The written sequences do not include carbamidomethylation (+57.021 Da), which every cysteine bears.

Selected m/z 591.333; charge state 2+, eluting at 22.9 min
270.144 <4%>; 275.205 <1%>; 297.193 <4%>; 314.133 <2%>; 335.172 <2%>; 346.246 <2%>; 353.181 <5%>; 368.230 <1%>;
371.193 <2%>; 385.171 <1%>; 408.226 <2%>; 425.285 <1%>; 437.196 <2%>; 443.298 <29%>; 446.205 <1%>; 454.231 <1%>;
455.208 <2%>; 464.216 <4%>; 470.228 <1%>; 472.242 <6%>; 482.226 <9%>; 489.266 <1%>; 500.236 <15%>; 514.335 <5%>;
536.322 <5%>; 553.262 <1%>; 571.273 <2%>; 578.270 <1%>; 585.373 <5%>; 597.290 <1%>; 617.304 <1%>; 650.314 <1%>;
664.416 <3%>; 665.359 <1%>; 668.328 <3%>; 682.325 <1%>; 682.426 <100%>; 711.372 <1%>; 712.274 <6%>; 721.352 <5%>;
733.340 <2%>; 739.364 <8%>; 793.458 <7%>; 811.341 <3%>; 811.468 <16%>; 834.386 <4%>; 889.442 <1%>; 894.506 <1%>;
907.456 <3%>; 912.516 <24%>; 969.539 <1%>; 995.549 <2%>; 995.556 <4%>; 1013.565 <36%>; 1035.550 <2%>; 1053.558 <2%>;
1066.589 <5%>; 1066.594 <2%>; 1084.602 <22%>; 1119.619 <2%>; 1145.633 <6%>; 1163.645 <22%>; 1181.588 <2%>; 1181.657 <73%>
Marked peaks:
275.205 → y2
346.246 → y3
443.298 → y4
514.335 → y5
585.373 → y6
682.426 → y7
811.468 → y8
912.516 → y9
1013.565 → y10
1084.602 → y11
270.144 → b3
371.193 → b4
500.236 → b5
597.290 → b6
668.328 → b7
739.364 → b8
907.456 → b10
1035.550 → b11
425.285 → y4-H2O
793.458 → y8-H2O
894.506 → y9-H2O
995.549 → y10-H2O
1066.589 → y11-H2O
353.181 → b4-H2O
482.226 → b5-H2O
650.314 → b7-H2O
721.352 → b8-H2O
889.442 → b10-H2O
472.242 → a5
711.372 → a8
1181.657 → prec
297.193 → int. PAK
368.230 → int. APAK
408.226 → int. PAAPA
536.322 → int. PAAPAK
Candidate: PATTEPAAPAKK - 99%
Modifications: none
Calculated mass: 1180.6452 Da
Matched intensity: 83%
Bond coverage: 11 of 11
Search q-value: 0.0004
Measured neutral mass: 1180.651 Da
Termini: one end was not made by the enzyme
Order not fixed by the main ion series: none

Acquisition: In terms of species, the sample is from Chryseobacterium nematophagum. Sample details: material: culture supernatant (secreted proteins); time: overnight culture; extract: TCA precipitation. enzyme=trypsin. Instrument: timsTOF HT.